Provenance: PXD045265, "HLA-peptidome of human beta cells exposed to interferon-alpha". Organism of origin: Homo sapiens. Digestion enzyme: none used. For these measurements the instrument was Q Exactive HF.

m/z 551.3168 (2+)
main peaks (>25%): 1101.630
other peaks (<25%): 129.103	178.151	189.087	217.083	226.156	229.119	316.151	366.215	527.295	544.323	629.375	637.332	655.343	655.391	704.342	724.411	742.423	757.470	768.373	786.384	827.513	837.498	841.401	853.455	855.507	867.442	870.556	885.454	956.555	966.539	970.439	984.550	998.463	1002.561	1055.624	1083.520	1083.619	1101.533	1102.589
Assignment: RELQKSIEV (99%)
Formula: C47H84N14O16
Error: +0.1 ppm
Explained intensity: 57%
Cleavages seen: 5 of 8
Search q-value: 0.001
Protein: Serine/threonine-protein kinase SMG1 (SMG1, Q96Q15)
Protein's organism: Homo sapiens
Observed mass: 1100.619 Da
Identified fragments: {"precursor": 1101.63, "b8": 984.55, "b7": 855.51, "a7": 827.51, "a8": 956.56, "y2-H2O": 229.12, "b5": 655.39, "b6": 742.42, "b4": 527.30, "b6-H2O": 724.41, "b7-H2O": 837.50, "b8-H2O": 966.54}